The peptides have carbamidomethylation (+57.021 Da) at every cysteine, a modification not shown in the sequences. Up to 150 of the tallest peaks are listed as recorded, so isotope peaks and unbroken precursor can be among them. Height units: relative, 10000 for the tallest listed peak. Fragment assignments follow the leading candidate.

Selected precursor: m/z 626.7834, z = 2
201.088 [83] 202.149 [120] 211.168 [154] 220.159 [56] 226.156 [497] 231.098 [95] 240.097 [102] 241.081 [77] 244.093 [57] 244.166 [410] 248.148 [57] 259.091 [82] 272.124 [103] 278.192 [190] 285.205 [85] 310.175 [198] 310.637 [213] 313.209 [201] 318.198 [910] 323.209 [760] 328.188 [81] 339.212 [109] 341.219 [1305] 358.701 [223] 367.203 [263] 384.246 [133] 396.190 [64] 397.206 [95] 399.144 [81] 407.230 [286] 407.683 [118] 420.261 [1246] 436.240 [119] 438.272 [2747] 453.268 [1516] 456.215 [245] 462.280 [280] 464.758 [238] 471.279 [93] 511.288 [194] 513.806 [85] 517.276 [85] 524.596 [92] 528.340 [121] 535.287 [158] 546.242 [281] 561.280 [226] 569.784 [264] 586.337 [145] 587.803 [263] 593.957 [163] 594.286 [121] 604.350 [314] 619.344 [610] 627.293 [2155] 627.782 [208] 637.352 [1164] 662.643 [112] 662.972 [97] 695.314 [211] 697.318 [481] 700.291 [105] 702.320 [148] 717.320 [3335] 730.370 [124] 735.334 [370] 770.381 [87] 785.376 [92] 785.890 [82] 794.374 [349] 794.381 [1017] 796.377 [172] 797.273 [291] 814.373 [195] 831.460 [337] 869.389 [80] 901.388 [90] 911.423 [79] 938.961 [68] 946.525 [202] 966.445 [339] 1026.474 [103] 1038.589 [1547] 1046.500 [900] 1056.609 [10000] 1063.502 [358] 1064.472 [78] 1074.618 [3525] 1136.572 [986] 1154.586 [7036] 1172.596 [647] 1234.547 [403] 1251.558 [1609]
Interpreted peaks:
mz,ion
244.17,y(2)+
341.22,y(3)+
438.27,y(4)+
702.32,y(6)+
313.21,b(2)+
384.25,b(3)+
226.16,y(2)-H2O+
323.21,y(3)-H2O+
420.26,y(4)-H2O+
604.35,y(6)-H3PO4+
453.27,b(4)-H3PO4+
717.32,b(6)-H3PO4+
399.14,b(6)-H2O++
814.37,b(7)-H3PO4+
911.42,b(8)-H3PO4+
456.22,b(8)-H3PO4++
Proposed sequence: RRAS[+79.9663]PS[+79.9663]PPPK
ID confidence: 99%
Alternative assignments: nothing close
Modified residues: phosphorylation on S4 and phosphorylation on S6
Formula: C47H83N17O19P2
Theoretical neutral mass: 1251.5526 Da
Share of listed intensity explained: 24%
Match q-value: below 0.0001
Source protein: Serine/arginine repetitive matrix protein 1 (SRRM1, Q8IYB3)
Protein positions: 623-632
Organism: Homo sapiens
Observed mass: 1251.552 Da

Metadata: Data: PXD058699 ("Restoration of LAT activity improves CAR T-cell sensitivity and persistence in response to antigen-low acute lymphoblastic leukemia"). The origin of the sample is Homo sapiens. Digestion enzyme: trypsin. The peptides were measured on Q Exactive HF-X. Peaks come from MaxQuant's processed lists, in which most multiply charged fragments are given as 1+.